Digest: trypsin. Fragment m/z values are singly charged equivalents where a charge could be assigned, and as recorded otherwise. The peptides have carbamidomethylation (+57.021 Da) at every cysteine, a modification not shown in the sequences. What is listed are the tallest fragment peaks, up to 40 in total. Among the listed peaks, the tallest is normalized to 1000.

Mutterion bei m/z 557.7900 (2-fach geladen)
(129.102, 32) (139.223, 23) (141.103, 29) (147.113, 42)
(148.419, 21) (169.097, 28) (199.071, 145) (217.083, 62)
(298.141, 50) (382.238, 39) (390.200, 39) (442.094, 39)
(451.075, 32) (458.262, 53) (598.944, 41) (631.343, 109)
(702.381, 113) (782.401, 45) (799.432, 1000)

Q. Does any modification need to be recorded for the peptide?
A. No, none to report.

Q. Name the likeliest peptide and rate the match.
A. ESVPALQNEK
ID confidence: very strong

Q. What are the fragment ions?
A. y1-H2O at 129.102 | internal PA-CO at 141.103 | y1 at 147.113 | internal PA at 169.097 | b2-H2O at 199.071 | b2 at 217.083 | b3-H2O at 298.141 | y3 at 390.200 | y5 at 631.343 | y6 at 702.381 | y7-NH3 at 782.401 | y7 at 799.432

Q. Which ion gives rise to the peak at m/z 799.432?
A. The peak at m/z 799.432 is y7: the last 7 residues (PALQNEK), charge 1+.

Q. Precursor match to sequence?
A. The calculated value is m/z 557.7906, and the resulting error is -1.0 ppm.